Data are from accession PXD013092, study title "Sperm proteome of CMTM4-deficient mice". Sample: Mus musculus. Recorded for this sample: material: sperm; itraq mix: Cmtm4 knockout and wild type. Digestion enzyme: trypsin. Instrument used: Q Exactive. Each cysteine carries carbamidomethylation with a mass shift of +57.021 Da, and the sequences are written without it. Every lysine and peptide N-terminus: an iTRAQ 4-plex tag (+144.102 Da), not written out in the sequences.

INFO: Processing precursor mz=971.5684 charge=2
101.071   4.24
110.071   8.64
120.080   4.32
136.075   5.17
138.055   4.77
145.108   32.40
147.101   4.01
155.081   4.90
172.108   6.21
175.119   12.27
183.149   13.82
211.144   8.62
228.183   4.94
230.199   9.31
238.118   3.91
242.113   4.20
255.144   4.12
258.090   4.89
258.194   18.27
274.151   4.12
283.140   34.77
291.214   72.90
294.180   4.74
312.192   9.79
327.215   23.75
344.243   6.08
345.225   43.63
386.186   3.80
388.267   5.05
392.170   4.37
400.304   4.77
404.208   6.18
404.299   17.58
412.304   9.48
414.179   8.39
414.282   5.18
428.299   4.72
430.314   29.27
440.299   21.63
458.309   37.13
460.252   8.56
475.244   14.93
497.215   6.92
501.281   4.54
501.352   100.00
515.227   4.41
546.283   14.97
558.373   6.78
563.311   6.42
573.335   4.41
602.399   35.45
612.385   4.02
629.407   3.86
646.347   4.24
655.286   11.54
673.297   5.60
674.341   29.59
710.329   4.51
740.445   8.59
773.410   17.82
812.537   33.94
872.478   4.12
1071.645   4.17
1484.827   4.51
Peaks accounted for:
291.214  y1 +K
404.299  y2 +L
501.352  y3 +P
602.399  y4 +T
812.537  y6 +PI
1071.645  y9 +TGT
1484.827  y13
258.194  b1 +I
345.225  b2 +S
458.309  b3 +L
612.385  b5 +PG
740.445  b6 +Q
327.215  b2-H2O
440.299  b3-H2O
230.199  a1
430.314  a3
155.081  internal-PG
183.149  internal-LP-CO
211.144  internal-LP
283.140  internal-PGQ
294.180  internal-TPI-H2O
312.192  internal-TPI
414.179  internal-PGQM
515.227  internal-PGQMT
101.071  imm Q
145.108  intact tag
Sequence: ISLPGQMTGTPITPLK - 99%
Molecular formula: C82[13C]6H152N20[15N]2O24S | Precursor error: +0.5 ppm | Backbone bonds with an ion: 11 of 15 | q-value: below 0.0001 | Protein match: Golgi reassembly-stacking protein 2 (Gorasp2, Q99JX3) | Protein positions: 213-228 | Species: Mus musculus | Neutral mass: 1941.122 Da | Order taken from the database: P4-G5, T8-T10, P11-I12